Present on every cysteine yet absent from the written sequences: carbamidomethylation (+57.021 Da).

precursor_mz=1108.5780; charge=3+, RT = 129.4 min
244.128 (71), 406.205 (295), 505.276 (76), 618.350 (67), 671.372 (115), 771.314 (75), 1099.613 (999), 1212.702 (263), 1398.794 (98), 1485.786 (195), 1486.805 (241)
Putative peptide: TAAVEKAPGDSVEDAVANLSWLPGEVVLVGSSR - 90%
PTMs: none | Elemental formula: C145H235N39O50 | Explained intensity: 87% | Bond coverage: 9 of 32 | Measured neutral mass: 3322.712 Da | Stretches of unproven order: T1-A3, V4-A7, P8-L19, P23-V27, G30-R33
Assigned peaks: b_3 at 244.128; y_4 at 406.205; y_5 at 505.276; y_6 at 618.350; b_7 at 671.372; y_11 at 1099.613; y_12 at 1212.702; y_13 at 1398.794; y_14 at 1485.786

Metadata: The sample originates from Microbacterium sp. The sample: strain: Viu2A. Enzyme used for proteolysis: trypsin. Instrument of acquisition: Q Exactive HF.